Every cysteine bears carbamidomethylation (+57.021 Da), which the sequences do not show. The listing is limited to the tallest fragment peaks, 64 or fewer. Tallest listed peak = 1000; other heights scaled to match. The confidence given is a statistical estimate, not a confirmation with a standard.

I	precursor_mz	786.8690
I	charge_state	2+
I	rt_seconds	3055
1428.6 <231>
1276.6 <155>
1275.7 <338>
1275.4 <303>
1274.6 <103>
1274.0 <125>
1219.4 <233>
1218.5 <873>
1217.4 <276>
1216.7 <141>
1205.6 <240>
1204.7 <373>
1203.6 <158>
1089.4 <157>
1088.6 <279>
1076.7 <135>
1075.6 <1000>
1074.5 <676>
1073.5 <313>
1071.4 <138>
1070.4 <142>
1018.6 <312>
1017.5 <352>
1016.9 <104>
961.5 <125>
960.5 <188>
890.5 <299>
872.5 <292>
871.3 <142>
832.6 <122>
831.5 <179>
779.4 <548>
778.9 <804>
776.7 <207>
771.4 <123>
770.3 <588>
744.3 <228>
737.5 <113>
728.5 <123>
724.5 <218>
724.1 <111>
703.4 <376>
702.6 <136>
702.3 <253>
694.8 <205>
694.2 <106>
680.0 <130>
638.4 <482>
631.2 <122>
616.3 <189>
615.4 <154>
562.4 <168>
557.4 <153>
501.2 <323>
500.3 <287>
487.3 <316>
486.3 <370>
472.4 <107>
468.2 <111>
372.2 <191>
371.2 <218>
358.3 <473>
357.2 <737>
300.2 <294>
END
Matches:
1. DAIAEGGEQSEEPLK: 98%
PTMs: none; Formula: C65H105N17O28; Calculated monoisotopic mass: 1571.7315 Da; Precursor error: -5.1 ppm; Intensity explained: 18%; Bond coverage: 8 of 14; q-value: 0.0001; Measured neutral mass: 1571.723 Da; Order not fixed by the main ion series: D1-I3, G7-Q9, P13-K15
Identified fragments:
mz,ion
300.2,b3
357.2,y3
371.2,b4
486.3,y4
500.3,b5
557.4,b6
615.4,y5
702.3,y6
871.3,b9
1070.4,b11-NH3
1073.5,y10

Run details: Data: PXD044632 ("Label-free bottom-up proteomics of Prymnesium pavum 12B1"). Sample source (organism): Prymnesium parvum. Peptides were generated by digestion with trypsin. Fragment spectra were generated by CID and measured on Orbitrap Fusion. Fragments were measured at unit resolution, so match them within 0.5 m/z.